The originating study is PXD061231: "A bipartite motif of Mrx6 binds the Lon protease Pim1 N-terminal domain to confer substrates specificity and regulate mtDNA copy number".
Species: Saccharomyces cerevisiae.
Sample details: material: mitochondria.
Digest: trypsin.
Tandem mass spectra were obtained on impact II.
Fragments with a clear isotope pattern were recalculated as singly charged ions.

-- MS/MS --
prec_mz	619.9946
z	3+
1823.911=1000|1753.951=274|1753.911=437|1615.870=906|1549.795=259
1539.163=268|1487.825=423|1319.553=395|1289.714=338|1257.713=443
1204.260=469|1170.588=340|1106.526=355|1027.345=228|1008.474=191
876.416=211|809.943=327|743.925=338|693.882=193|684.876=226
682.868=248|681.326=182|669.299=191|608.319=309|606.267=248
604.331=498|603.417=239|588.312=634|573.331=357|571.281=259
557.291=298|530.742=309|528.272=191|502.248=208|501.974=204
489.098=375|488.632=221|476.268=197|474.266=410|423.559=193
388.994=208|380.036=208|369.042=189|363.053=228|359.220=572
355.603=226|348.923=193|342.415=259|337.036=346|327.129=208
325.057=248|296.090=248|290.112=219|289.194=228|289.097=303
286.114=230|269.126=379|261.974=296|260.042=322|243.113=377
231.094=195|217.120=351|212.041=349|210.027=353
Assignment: NQETQRVGDILQSELK 0.90
Elemental formula: C77H132N24O29 | Monoisotopic mass: 1856.9592 Da | Precursor mass error: +1.5 ppm | Bonds covered: 6 of 15 | Taxon: Saccharomyces cerevisiae | Precursor neutral mass: 1856.962 Da
Labelled peaks:
m/z 243.113: b2
m/z 476.268: y4
m/z 571.281: b10(2+)
m/z 604.331: y5
m/z 684.876: y12-17(2+)
m/z 743.925: y13(2+)
m/z 1257.713: y11
m/z 1615.870: y14